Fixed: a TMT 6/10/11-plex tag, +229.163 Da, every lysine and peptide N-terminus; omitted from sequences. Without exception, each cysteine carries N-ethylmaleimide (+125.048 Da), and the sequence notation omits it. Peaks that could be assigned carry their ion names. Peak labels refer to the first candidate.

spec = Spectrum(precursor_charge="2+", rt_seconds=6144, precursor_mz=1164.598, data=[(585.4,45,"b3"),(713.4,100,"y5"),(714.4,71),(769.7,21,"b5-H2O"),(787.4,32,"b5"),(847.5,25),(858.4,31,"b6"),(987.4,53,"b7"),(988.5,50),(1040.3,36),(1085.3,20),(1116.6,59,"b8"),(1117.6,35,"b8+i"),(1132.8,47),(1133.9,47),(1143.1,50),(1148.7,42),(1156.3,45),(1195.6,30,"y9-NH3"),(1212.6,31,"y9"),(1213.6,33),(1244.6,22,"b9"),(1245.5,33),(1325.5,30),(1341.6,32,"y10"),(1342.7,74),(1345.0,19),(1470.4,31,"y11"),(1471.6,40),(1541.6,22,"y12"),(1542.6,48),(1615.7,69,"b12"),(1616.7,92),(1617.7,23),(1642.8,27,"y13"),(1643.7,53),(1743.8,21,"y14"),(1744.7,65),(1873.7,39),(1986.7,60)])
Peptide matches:
* LLETTAEEQQQDFMFLR	near certain, 99%
PTMs: only the fixed ones | Molecular formula: C100[13C]4H163N24[15N]O33S | Calculated mass: 2327.1670 Da | Matched intensity: 39% | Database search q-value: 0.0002 | Protein: tRNA methyltransferase 10 homolog C (Trmt10c, Q3UFY8) | Protein positions: 160-176 | Order not fixed by the main ion series: L1-E3, Q10-D12, F13-R17

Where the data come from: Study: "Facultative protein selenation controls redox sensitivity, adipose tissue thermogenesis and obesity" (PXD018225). Sample source (organism): Mus musculus. Protease for the digest: trypsin. Acquired on LTQ Orbitrap Velos with CID. Fragment masses are of low resolution, good to about 0.5 m/z.